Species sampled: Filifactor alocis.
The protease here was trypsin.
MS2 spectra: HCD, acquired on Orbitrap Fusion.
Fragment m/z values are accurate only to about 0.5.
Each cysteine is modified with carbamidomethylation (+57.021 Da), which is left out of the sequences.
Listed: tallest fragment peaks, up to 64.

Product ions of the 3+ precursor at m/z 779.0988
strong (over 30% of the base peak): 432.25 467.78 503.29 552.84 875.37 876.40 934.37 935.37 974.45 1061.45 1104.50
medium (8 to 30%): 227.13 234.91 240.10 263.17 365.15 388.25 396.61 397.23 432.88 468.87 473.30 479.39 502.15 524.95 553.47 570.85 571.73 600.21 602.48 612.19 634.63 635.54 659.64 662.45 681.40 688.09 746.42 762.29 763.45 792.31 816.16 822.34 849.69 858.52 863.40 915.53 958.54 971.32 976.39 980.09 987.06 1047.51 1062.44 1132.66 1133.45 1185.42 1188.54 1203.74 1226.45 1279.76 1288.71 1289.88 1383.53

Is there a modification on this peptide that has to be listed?
No, there is none to report.

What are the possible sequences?
#1 HNILNSLAALGVASVLQMDLQK (confident, 99%)

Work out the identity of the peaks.
b9 934.37; b11^2 552.84; b8^2 432.25; y7 875.37; y4 503.29; y9 1061.45; b11 1104.50; b9^2 467.78; b9 13C 935.37; y8 974.45; y3 388.25; y9 13C 1062.44; y6 762.29; b8 863.40; y10 1132.66; b10 1047.51; b12^2 602.48; b14^2 681.40; b12 1203.74; b3 365.15; b7 792.31; b7^2 396.61; y12 1288.71

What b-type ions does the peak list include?
b3, b7, b8, b9, b10, b11, b12 and b14.